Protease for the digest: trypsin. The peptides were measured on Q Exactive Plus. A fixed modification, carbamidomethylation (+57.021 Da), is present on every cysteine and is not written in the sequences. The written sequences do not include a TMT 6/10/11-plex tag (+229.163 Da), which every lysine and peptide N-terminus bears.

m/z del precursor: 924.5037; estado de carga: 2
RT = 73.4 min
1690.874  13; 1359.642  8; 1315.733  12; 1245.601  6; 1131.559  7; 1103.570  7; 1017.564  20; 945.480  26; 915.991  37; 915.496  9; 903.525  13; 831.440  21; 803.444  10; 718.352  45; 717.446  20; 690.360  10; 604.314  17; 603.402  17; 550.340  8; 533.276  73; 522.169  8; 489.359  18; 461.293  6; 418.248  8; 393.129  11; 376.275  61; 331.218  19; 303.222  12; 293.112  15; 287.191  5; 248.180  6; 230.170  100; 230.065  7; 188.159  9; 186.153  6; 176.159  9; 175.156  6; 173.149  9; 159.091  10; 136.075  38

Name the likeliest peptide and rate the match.
TSDANINWNNLK [0.99]

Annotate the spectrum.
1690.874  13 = ?; 1359.642  8 = b10; 1315.733  12 = y9; 1245.601  6 = b9; 1131.559  7 = b8; 1103.570  7 = a8; 1017.564  20 = y6; 945.480  26 = b7; 915.991  37 = precursor-NH3(2+); 915.496  9 = precursor-H2O(2+); 903.525  13 = y5; 831.440  21 = b6; 803.444  10 = a6; 718.352  45 = b5; 717.446  20 = y4; 690.360  10 = a5; 604.314  17 = b4; 603.402  17 = y3; 550.340  8 = ?; 533.276  73 = b3; 522.169  8 = ?; 489.359  18 = y2; 461.293  6 = ?; 418.248  8 = b2; 393.129  11 = ?; 376.275  61 = y1; 331.218  19 = b1; 303.222  12 = a1; 293.112  15 = ?; 287.191  5 = ?; 248.180  6 = ?; 230.170  100 = tag ion; 230.065  7 = ?; 188.159  9 = ?; 186.153  6 = ?; 176.159  9 = ?; 175.156  6 = ?; 173.149  9 = ?; 159.091  10 = immonium W; 136.075  38 = ?

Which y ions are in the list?
y1, y2, y3, y4, y5, y6 and y9.

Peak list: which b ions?
b1, b2, b3, b4, b5, b6, b7, b8, b9 and b10.